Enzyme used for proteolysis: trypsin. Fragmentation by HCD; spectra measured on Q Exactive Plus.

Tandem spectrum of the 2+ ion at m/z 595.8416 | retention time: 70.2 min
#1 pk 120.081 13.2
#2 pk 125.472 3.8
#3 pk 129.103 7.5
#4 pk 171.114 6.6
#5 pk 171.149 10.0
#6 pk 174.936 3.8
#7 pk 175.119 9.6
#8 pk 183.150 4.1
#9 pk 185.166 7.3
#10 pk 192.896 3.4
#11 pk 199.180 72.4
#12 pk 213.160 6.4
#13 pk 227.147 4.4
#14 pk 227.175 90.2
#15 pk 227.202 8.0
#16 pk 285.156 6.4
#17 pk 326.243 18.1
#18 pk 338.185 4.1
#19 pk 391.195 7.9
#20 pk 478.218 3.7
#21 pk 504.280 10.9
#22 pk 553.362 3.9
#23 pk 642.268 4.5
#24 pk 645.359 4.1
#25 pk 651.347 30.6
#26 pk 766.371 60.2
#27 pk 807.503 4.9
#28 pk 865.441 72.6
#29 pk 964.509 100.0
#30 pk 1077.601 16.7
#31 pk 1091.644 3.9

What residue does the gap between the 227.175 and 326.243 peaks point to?
Taking the difference yields 99.068, in agreement with valine (V), residue mass 99.068.

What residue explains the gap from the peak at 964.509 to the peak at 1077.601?
That is a gap of 113.092, so it matches leucine or isoleucine (L/I) (residue mass 113.084).

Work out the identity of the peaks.
175.12	y(1) +R
391.20	y(3) +TD
504.28	y(4) +L
651.35	y(5) +F
766.37	y(6) +D
865.44	y(7) +V
964.51	y(8) +V
1077.60	y(9) +L
227.18	b(2) +IL
326.24	b(3) +V
199.18	a(2)
185.17	int(LV-CO)
213.16	int(LV)
120.08	Imm-F

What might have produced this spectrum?
ILVVDFLTDR
Est. probability: 0.99

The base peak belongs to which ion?
Peak m/z 964.509 -> y(8): the last 8 residues (VVDFLTDR), charge 1+.

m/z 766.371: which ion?
You are looking at y(6) at m/z 766.371, which corresponds to the last 6 residues (DFLTDR), charge 1+.

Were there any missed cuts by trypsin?
There are none.